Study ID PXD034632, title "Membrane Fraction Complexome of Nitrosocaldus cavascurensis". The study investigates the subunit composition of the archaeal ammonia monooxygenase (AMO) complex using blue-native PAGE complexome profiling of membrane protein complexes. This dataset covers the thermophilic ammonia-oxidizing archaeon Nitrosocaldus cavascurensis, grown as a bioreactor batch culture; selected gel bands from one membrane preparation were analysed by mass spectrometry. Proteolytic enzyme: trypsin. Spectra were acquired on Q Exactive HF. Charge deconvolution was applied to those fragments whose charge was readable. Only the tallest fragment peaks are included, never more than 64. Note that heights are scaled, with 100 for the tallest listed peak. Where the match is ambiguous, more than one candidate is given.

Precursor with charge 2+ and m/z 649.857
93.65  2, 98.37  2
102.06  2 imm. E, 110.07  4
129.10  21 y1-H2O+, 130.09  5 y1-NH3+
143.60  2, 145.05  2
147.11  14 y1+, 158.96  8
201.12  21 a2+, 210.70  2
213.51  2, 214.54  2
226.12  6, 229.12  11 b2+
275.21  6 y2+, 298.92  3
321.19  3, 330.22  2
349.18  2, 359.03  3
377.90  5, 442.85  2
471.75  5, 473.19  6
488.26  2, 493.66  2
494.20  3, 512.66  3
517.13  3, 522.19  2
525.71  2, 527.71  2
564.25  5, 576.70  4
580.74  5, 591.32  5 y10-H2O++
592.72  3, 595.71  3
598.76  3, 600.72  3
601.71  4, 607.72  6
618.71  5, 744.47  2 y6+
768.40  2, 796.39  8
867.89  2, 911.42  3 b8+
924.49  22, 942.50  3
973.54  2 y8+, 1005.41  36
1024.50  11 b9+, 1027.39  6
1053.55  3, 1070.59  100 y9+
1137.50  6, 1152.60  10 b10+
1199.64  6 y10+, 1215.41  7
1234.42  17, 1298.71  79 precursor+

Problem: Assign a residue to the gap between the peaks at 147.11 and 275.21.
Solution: For a gap of 128.10, the match is lysine (K), with residue mass 128.09.

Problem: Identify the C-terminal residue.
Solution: K, lysine.

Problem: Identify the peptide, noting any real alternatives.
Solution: VEPNDREALKK
Reliability: 99%

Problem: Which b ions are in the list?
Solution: b2, b8, b9 and b10.

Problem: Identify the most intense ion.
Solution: At m/z 1070.59 the ion is y9+, which denotes the last 9 residues (PNDREALKK), charge 1+.